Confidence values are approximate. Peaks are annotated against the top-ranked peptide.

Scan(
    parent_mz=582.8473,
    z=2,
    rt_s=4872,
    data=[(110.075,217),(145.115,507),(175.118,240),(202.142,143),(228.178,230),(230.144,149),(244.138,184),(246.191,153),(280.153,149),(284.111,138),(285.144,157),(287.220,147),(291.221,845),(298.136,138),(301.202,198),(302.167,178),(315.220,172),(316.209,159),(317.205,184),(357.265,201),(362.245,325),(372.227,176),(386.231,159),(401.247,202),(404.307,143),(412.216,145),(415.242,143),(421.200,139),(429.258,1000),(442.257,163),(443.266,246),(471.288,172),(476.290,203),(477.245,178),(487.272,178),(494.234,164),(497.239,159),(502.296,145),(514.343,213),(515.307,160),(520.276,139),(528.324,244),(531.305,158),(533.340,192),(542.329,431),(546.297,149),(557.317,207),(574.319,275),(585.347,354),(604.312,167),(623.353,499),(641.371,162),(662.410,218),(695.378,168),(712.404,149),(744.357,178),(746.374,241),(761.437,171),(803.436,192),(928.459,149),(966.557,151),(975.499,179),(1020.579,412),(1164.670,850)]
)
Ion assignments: 287.22 (a2+), 315.22 (b2+), 362.25 (y2+), 429.26 (b3+), 476.29 (y3+), 514.34 (a4+), 542.33 (b4+), 623.35 (y4+), 803.44 (b6+)
Best match: (+144.10)-GLNIFNAK(+144.10)
Posterior probability: 99%
Could also be: none
Bond coverage: 5 of 7
Stretches of unproven order: G1-L2, A7-K8

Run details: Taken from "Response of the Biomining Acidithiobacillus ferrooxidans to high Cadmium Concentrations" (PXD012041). Sampled organism(s): Acidithiobacillus ferrooxidans ATCC 53993. Sample details: strain: ATCC 53993; material: cells; itraq mix: control (114), adapted to 100 mM CdSO4 (115), 60 min shock in 75 mM CdSO4 (116). The digesting enzyme was trypsin. Run on TripleTOF 5600.